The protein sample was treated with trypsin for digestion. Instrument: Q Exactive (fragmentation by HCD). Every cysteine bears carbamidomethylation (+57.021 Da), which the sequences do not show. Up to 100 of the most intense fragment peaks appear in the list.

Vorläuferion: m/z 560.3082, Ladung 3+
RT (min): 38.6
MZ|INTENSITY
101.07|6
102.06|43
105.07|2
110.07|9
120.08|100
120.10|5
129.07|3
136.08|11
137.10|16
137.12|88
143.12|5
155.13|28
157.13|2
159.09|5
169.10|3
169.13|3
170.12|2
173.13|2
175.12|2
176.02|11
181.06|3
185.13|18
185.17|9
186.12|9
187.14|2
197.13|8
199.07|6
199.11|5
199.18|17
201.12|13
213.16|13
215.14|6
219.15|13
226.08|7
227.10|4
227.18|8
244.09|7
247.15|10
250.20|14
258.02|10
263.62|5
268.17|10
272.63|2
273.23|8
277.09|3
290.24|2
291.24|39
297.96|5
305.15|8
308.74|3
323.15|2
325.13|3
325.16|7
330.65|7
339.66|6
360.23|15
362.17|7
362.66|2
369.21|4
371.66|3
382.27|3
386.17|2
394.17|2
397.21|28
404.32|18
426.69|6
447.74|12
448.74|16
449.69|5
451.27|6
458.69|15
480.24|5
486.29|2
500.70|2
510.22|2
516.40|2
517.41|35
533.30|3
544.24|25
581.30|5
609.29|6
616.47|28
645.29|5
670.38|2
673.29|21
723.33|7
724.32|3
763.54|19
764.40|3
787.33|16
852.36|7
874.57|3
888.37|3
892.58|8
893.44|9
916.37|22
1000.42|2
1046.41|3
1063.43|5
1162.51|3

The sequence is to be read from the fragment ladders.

The precursor ion (m/z 560.3082, charge 3+) has a neutral mass of 1677.903 Da.

Beginning at water plus a proton (19.018), read the y ions from the C-terminus:
y1 155.13: +136.11 = K(+8.01)
y2 291.24: +136.11 = K(+8.01)
y3 404.32: +113.08 = L/I
y4 517.41: +113.09 = L/I
y5 616.47: +99.06 = V
y6 763.54: +147.07 = F
y7 892.58: +129.04 = E
From the end of the y ladder to the whole peptide (MH+): 786.33 = an unread stretch

Take a proton (1.007) as the start and read the b series from the N-terminus:
b 268.17: +267.16 = an unread stretch
b 397.21: +129.04 = E
b 544.24: +147.03 = M(+15.99)
b 673.29: +129.05 = E
b 787.33: +114.04 = N
b 916.37: +129.04 = E
b 1063.43: +147.06 = F
b 1162.51: +99.08 = V

These steps get as far as [267.16]EM[Oxidation]ENEFVLLK[Label:13C(6)15N(2)]K[Label:13C(6)15N(2)], leaving the gaps open. I and L are not distinguished.

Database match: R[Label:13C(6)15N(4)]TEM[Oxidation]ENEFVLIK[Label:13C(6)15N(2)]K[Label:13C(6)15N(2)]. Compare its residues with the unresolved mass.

267.16 = R[Label:13C(6)15N(4)]T (calculated 267.157)
Total: 1677.897 Da calculated, 1677.903 Da from the precursor.

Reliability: firm, 99%
Fragment ions:
155.13: y1
291.24: y2
404.32: y3
517.41: y4
616.47: y5
308.74: y5++
763.54: y6
382.27: y6++
892.58: y7
268.17: b2
397.21: b3
199.11: b3++
544.24: b4
272.63: b4++
673.29: b5
787.33: b6
394.17: b6++
916.37: b7
458.69: b7++
1063.43: b8
1162.51: b9
137.12: y1-H2O
273.23: y2-H2O
480.24: b4-CH4SO
263.62: b4-H2O++
609.29: b5-CH4SO
723.33: b6-CH4SO
449.69: b7-H2O++
1046.41: b8-NH3
369.21: a3
645.29: a5
888.37: a7
185.17: int VL-CO
199.18: int LI-CO
213.16: int VL
219.15: int FV-CO
226.08: int EN-H2O
227.18: int LI
244.09: int EN
247.15: int FV
250.20: int IK[Label:13C(6)15N(2)]
277.09: int EM[Oxidation]
360.23: int FVL
102.06: imm E
120.08: imm F